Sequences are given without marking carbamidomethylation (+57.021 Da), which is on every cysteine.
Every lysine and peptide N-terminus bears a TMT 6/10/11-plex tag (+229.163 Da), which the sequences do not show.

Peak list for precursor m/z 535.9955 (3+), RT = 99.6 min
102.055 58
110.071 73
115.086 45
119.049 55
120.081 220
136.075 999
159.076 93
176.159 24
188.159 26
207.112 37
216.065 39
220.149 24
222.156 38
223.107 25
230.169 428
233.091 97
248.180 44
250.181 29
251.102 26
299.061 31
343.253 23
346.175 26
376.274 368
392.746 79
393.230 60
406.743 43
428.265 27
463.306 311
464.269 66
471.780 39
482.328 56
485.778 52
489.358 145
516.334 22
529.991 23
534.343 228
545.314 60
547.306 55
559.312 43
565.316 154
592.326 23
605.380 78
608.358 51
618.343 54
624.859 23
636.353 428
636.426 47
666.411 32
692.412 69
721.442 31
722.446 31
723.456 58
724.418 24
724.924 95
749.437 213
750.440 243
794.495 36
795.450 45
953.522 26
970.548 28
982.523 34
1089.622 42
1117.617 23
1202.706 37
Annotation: 230.169 whole tag | 376.274 y1 | 120.081 immonium F | 489.358 y2 | 545.314 y8-H2O^2 | 102.055 immonium E | 723.456 y4 | 482.328 b2-NH3 | 485.778 b7^2 | 636.426 y3 | 795.450 b5-NH3 | 559.312 b8^2 | 406.743 b5^2 | 1089.622 a8 | 794.495 y5 | 666.411 b4-NH3 | 250.181 b2^2 | 970.548 b7 | 953.522 b7-NH3 | 529.991 p-H2O^3 | 343.253 b1 | 1117.617 b8
Candidate peptides:
  LRPSEASFLK, firm
Mass error: -0.6 ppm
Explained intensity: 31%
Protein: Utrophin (Utrn, E9Q6R7)
Residues: 2046-2055
Observed mass: 1604.965 Da
Order not shown by the fragments: P3-E5
Another precursor seems to contribute: YATALYSAASK, charge 3, m/z 535.31; its peaks: 463.306 y2 | 464.269 b2 | 534.343 y3 | 565.316 b3 | 605.380 y4 | 636.353 b4 | 692.412 y5 | 749.437 b5

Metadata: The sample derives from Mus musculus. The sample: material: primary lung fibroblasts; tmt channels: control, hypoosmotic, hyperosmotic, low temperature, high temperature (duplicates) mixed in one run. The protease here was trypsin. The measurements used Q Exactive as the mass spectrometer and HCD for fragmentation.